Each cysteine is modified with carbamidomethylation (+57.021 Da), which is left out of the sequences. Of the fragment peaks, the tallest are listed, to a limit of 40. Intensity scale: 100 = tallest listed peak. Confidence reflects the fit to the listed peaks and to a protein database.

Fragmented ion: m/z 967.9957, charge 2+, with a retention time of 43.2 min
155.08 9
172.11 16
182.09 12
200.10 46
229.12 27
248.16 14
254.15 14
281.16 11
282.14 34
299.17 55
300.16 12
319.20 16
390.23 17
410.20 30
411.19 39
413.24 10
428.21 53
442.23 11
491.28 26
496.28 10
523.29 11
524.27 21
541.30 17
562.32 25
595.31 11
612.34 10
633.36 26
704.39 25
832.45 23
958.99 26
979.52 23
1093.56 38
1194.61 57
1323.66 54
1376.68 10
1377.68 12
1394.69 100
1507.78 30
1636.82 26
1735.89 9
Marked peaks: y14 (1394.69); y12 (1194.61); b3 (299.17); y13 (1323.66); b4 (428.21); b2 (200.10); b4-NH3 (411.19); y11 (1093.56); b3-NH3 (282.14); y15 (1507.78); b4-H2O (410.20); int VE (229.12); y16 (1636.82); p-H2O++ (958.99); y5 (491.28); y7 (633.36); y6 (562.32); y8 (704.39); y10 (979.52); y9 (832.45); b5-NH3 (524.27); y4 (390.23); b5 (541.30); a2 (172.11); y3 (319.20); y2 (248.16); b2-H2O (182.09); y14-H2O 13C (1377.68); int AVE (300.16); b5-H2O (523.29); b3-H2O (281.16); b6-NH3 (595.31); y14-H2O (1376.68); b6 (612.34); int AVEI (413.24); y17 (1735.89)
Peptide call: QAVEIAETNFQAAATAATK
Certainty: 99%
Mods: none; Formula: C83H135N23O30; Precursor mass error: +1.2 ppm; Explained intensity: 96%; Backbone bonds with an ion: 16 of 18; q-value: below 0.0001; From protein: Phasin (phaP1, Q0KBV4); Location: 154-172; Organism: Cupriavidus necator; Neutral mass: 1933.977 Da

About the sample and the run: Species: Cupriavidus necator H16. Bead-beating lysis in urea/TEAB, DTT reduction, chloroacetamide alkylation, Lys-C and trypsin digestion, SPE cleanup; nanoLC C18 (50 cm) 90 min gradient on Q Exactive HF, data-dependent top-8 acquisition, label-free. Experimental condition: strain: H16 (DSM 428); genome: GCA_000009285.2; material: whole cells; setting: chemostat steady state; medium: minimal medium, ammonium limitation (fructose carbon source); dilution rate: 0.25 per hour. Proteolysis was carried out with trypsin. Peptides were fragmented with HCD and the spectra were recorded on Q Exactive HF.